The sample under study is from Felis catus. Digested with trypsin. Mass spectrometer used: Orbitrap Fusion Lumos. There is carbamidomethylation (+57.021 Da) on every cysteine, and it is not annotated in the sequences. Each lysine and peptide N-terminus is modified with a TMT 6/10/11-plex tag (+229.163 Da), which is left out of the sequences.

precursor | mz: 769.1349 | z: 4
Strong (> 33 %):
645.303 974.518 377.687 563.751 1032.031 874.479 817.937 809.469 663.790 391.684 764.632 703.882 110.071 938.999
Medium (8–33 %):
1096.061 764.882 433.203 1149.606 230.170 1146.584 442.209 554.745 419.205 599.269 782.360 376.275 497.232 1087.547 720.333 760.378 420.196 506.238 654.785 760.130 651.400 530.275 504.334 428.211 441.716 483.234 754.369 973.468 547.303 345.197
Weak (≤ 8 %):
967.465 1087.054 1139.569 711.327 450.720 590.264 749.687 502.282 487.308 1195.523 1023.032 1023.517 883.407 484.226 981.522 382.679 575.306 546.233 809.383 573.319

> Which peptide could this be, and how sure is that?
DGQDHTQDAELVETRPAGDGTFQK (99%)

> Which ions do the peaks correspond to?
110.071 Imm-H | 230.170 intact tag | 345.197 b1 | 376.275 y1 | 382.679 b5-H2O(2+) | 391.684 b5(2+) | 433.203 b6-H2O(2+) | 442.209 b6(2+) | 487.308 y2-NH3 | 497.232 b7-H2O(2+) | 502.282 a3 | 504.334 y2 | 506.238 b7(2+) | 530.275 b3 | 554.745 b8-H2O(2+) | 563.751 b8(2+) | 575.306 y9(2+) | 590.264 b9-H2O(2+) | 599.269 b9(2+) | 645.303 b4 | 651.400 y3 | 654.785 b10-H2O(2+) | 663.790 b10(2+) | 703.882 y11(2+) | 711.327 b11-H2O(2+) | 720.333 b11(2+) | 754.369 a5 | 764.632 parent-H2O(4+) | 764.882 parent-NH3(4+) | 782.360 b5 | 809.469 y5 | 817.937 y13(2+) | 874.479 y14(2+) | 883.407 b6 | 938.999 y15(2+) | 974.518 y16(2+) | 981.522 y7 | 1023.032 y17-H2O(2+) | 1023.517 y17-NH3(2+) | 1032.031 y17(2+) | 1087.054 y18-H2O(2+) | 1087.547 y18-NH3(2+) | 1096.061 y18(2+) | 1146.584 y19(2+) | 1149.606 y9

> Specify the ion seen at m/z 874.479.
The ion y14(2+) accounts for m/z 874.479: the last 14 residues (LVETRPAGDGTFQK), charge 2+.

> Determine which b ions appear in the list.
b1, b3, b4, b5, b6, b7, b8, b9, b10 and b11.

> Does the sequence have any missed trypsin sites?
Zero.